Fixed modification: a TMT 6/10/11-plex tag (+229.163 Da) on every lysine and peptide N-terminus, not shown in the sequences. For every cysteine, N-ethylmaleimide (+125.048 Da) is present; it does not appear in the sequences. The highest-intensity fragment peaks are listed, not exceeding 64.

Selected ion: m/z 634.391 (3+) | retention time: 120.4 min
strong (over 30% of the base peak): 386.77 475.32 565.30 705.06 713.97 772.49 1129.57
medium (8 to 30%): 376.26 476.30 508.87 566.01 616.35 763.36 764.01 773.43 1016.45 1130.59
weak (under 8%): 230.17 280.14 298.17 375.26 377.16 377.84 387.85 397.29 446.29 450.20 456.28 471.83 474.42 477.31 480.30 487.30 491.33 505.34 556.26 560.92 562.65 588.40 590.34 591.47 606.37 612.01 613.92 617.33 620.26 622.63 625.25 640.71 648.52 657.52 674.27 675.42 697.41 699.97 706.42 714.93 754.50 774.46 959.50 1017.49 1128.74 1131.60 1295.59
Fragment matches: y1 376.26, y2 475.32, y3 588.40, y4 675.42, y5 772.49, y5^2 386.77, y8 1128.74, b2 456.28, b6 959.50, b6^2 480.30, b7 1016.45, b7^2 508.87, b8 1129.57, b9^2 613.92, b11^2 713.97, b12^2 763.36, b10-H2O^2 648.52, b11-H2O^2 705.06, a4 616.35, b8^2 or y8^2 565.30, y1 isotope 377.16, y2 isotope 476.30, b7 isotope 1017.49, b8 isotope 1130.59
Call: LLSTEWGLPSIVK
Reliability: secure, 99%
Monoisotopic mass: 1900.1439 Da
Intensity explained: 81%
Backbone bonds with an ion: 9 of 12
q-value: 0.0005

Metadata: The sample material stems from Mus musculus. Proteins were subjected to digestion with trypsin. Acquisition details: instrument LTQ Orbitrap Velos, fragmentation CID. Low-resolution MS/MS; allow 0.5 m/z on fragment masses.